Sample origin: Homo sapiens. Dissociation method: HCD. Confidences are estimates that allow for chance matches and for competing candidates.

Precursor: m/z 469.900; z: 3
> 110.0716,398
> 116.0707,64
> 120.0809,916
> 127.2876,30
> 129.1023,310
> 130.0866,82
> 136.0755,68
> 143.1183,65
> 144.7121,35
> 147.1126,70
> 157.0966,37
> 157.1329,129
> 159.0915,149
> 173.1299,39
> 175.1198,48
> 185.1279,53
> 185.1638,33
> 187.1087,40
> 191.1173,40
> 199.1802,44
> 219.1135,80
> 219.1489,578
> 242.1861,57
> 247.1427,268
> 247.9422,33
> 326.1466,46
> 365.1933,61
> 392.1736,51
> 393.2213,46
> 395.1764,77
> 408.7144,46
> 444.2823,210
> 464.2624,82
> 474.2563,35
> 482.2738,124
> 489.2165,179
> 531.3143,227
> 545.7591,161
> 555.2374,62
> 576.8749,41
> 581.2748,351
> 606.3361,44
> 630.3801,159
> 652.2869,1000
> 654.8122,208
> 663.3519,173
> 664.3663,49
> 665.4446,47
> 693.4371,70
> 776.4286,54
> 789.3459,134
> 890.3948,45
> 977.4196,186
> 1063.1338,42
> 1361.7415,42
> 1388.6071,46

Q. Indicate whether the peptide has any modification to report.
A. Yes, it bears carbamidomethylation on C11.

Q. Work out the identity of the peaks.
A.
| m/z | ion |
|---|---|
| 652.2869 | y5 |
| 120.0809 | imm(F) |
| 219.1489 | a2 |
| 110.0716 | imm(H) |
| 581.2748 | y10++ |
| 247.1427 | b2 |
| 654.8122 | y11++ |
| 977.4196 | y8 |
| 489.2165 | y8++ |
| 545.7591 | y9++ |
| 789.3459 | y6 |
| 157.1329 | internal AL-CO |
| 219.1135 | internal FA |
| 395.1764 | y6++ |
| 136.0755 | imm(Y) |
| 555.2374 | y4 |
| 185.1279 | internal AL |
| 392.1736 | y3 |
| 175.1198 | y1 |
| 326.1466 | internal STH |
| 890.3948 | y7 |
| 191.1173 | internal FA-CO |

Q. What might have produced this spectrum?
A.
#1 VFALSTHPYGC[Carbamidomethyl]R [confident]